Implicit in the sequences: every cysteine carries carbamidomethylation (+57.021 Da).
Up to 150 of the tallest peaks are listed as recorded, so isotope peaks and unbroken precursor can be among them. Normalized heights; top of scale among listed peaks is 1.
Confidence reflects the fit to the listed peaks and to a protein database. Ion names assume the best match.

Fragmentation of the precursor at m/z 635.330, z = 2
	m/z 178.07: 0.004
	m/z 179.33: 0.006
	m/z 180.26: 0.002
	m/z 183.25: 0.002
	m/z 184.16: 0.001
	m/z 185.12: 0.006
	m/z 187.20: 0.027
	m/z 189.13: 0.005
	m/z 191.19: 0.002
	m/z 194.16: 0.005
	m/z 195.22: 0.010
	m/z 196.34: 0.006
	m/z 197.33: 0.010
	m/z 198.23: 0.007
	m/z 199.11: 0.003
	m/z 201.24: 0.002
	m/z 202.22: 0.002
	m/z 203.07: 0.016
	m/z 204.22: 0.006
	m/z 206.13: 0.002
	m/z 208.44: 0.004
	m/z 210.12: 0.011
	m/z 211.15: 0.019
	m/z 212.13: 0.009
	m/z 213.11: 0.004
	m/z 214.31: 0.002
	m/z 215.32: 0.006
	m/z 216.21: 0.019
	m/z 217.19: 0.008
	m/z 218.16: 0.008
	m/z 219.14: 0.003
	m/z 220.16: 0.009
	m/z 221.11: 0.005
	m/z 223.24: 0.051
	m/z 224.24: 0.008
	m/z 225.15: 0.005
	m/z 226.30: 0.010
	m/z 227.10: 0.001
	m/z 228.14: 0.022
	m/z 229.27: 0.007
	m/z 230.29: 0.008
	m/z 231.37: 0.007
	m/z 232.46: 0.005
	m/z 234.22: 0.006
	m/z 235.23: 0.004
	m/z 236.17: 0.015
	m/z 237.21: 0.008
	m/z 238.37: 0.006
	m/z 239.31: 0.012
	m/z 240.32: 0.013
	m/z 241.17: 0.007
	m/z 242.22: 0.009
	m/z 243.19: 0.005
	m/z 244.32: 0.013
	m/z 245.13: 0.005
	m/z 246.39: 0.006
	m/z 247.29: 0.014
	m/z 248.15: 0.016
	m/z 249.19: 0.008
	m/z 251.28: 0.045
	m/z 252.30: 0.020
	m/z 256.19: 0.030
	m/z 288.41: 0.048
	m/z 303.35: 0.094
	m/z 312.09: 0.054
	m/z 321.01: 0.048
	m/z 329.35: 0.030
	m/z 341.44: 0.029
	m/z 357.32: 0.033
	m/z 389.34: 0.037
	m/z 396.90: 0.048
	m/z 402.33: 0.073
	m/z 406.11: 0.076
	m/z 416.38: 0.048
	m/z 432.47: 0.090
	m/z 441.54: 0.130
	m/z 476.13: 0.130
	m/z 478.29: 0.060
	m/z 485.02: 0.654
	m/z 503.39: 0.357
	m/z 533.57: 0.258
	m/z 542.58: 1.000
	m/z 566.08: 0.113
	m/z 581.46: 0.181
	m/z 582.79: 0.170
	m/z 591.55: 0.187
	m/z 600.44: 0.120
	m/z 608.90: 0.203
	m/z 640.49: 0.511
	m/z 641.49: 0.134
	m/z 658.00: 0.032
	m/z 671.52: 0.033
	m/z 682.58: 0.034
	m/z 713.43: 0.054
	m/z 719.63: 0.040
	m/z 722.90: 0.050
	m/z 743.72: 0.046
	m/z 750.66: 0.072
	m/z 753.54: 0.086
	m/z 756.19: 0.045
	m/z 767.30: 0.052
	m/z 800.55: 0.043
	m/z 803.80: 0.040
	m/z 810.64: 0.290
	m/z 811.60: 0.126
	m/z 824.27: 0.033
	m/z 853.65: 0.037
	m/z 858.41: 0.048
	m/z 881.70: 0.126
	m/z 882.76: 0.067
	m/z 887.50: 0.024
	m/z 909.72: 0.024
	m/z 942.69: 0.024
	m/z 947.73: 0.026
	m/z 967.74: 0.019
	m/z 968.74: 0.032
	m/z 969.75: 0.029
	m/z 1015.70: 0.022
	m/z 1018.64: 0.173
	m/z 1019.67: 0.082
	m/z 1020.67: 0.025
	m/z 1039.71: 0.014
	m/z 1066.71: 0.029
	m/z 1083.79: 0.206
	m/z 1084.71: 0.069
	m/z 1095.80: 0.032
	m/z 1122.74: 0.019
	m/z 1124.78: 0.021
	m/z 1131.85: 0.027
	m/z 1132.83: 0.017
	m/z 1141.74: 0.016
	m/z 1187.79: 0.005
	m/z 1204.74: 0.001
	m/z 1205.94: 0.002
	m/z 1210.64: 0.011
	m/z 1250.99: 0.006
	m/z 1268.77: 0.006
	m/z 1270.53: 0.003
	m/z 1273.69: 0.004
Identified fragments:
m/z 187.20: b2+
m/z 303.35: y2+
m/z 389.34: b4+
m/z 402.33: y3+
m/z 432.47: y8-H2O++ or a5+
m/z 441.54: y8++
m/z 485.02: y9++
m/z 503.39: y4+
m/z 533.57: y10-H2O++
m/z 542.58: y10++
m/z 640.49: y5+
m/z 641.49: y5+ 13C
m/z 753.54: y6+
m/z 810.64: y7+
m/z 811.60: y7+ 13C
m/z 881.70: y8+
m/z 882.76: y8+ 13C
m/z 968.74: y9+
m/z 1066.71: y10-NH3+
m/z 1083.79: y10+
m/z 1084.71: y10+ 13C
m/z 1095.80: b11+
Sequence: SVN[Deamidated]SAGLHTVQR
Confidence: very high
PTMs: deamidation on N3; Elemental formula: C52H88N18O19; Order not shown by the fragments: S1-V2

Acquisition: Sampled organism(s): Homo sapiens. Conditions of this sample: strain: MDA-MB-231; material: cells; extract: avidin pulldown of biotinylated proteins. Protease used: trypsin. For these measurements the instrument was LTQ Orbitrap Velos. Fragment m/z values are accurate only to about 0.5.